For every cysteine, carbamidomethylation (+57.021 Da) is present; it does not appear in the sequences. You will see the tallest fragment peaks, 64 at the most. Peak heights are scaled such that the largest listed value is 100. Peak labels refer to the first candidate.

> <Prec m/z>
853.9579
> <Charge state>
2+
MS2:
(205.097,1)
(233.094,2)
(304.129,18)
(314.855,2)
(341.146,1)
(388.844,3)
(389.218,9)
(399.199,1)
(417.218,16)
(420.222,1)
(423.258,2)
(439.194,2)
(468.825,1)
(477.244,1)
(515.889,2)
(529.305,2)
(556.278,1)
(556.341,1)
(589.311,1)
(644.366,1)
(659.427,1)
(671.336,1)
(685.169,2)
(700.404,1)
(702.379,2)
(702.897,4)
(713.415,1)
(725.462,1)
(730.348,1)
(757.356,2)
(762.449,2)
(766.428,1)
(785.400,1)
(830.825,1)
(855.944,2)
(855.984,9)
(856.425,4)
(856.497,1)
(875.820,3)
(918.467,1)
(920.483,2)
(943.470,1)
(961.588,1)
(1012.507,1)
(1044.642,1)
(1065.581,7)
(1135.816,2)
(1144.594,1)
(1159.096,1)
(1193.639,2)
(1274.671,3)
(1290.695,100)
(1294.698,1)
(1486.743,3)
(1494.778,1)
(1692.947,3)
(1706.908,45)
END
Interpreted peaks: 423.258 (y(3)), 766.428 (y(5)), 1065.581 (y(8)), 1193.639 (y(9)), 1290.695 (y(10)), 233.094 (b(2)), 304.129 (b(3)), 417.218 (b(4)), 757.356 (b(7)), 399.199 (b(4)-H2O), 205.097 (a(2)), 389.218 (a(4)), 1706.908 (precursor), 341.146 (internal-PQD)
Candidate peptides:
  TMAIPQDALEK[+86.0368]YLK (0.70)
  TMAIPQDALEKYLK[+86.0368] (0.20)

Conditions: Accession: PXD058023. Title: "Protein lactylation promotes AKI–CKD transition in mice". Source organism: Mus musculus. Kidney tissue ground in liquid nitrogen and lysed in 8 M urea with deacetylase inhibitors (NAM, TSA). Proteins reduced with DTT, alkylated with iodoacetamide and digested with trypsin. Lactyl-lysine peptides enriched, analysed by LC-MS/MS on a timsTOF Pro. Recorded for this sample: material: kidney. Proteolysis: trypsin. Measurements were performed with timsTOF Pro as the instrument. Fragment peaks have been charge-reduced to 1+ wherever their charge could be determined.